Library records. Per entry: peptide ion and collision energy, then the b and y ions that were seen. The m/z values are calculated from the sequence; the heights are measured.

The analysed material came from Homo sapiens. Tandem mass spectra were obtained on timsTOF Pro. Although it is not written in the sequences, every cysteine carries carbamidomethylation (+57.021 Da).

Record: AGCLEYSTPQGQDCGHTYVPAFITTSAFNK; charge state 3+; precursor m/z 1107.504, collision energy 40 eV
1107.478 / 100 "b10"
1460.166 / 100 "y26++"
479.261 / 94 "y4"
1107.518 / 71 "y20++"
289.096 / 70 "b3"
882.366 / 65 "b8"
1220.073 / 65 "y22++"
694.286 / 58 "b6"
1395.645 / 57 "y25++"
1314.113 / 54 "y24++"
531.223 / 52 "b5"
1028.541 / 22 "y9"

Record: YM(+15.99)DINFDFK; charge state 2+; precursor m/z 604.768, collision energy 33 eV
409.208 / 100 "y3"
670.320 / 71 "y5"
294.181 / 59 "y2"
783.404 / 43 "y6"
426.133 / 32 "b3"
898.430 / 20 "y7"
653.260 / 18 "b5"
915.355 / 5 "b7"

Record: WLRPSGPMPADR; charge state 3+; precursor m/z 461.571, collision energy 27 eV
697.378 / 100 "b6"
349.193 / 54 "b6++"
458.236 / 46 "y4"
598.814 / 42 "y11++"
686.329 / 40 "y6"
361.183 / 38 "y3"
397.719 / 33 "b7++"
927.435 / 32 "y9"
925.471 / 29 "b8"
456.272 / 26 "b3"
640.357 / 21 "b5"
830.383 / 21 "y8"
589.276 / 8 "y5"

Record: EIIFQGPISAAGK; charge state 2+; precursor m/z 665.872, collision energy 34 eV
700.399 / 100 "y8"
243.134 / 48 "b2"
356.218 / 48 "b3"
503.286 / 45 "b4"
433.241 / 41 "y5"
275.171 / 36 "y3"
828.457 / 35 "y9"
975.526 / 34 "y10"
643.377 / 28 "y7"
1088.610 / 22 "y11"

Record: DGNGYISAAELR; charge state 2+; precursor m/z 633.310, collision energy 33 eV
646.352 / 100 "y6"
759.436 / 46 "y7"
507.183 / 33 "b5"
559.320 / 24 "y5"
344.120 / 22 "b4"
488.283 / 22 "y4"
288.203 / 19 "y2"
922.499 / 17 "y8"
620.267 / 15 "b6"
979.521 / 12 "y9"

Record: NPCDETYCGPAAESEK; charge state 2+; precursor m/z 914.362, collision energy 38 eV
788.378 / 100 "y8"
616.203 / 67 "b5"
731.357 / 67 "y7"
880.314 / 67 "b7"
363.187 / 67 "y3"
634.304 / 64 "y6"
1456.590 / 60 "y13"
1111.472 / 55 "y10"
1341.563 / 55 "y12"
492.230 / 53 "y4"
1212.520 / 53 "y11"
372.134 / 52 "b3"
1336.493 / 52 "b12"
1097.366 / 44 "b9"
717.251 / 43 "b6"
948.409 / 42 "y9"
487.161 / 28 "b4"

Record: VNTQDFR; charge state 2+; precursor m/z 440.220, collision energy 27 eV
780.363 / 100 "y6"
666.321 / 92 "y5"
565.273 / 51 "y4"
322.187 / 47 "y2"
437.214 / 32 "y3"

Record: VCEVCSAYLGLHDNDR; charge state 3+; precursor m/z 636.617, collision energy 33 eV
389.149 / 100 "b3"
656.275 / 65 "y5"
470.236 / 63 "y8++"
769.359 / 56 "y6"
551.767 / 53 "y9++"
826.380 / 47 "y7"
404.189 / 45 "y3"
519.216 / 43 "y4"
710.817 / 43 "y12++"
1102.528 / 43 "y9"
939.464 / 39 "y8"
1420.627 / 37 "y12"
630.802 / 36 "y11++"
806.317 / 36 "b7"
760.352 / 36 "y13++"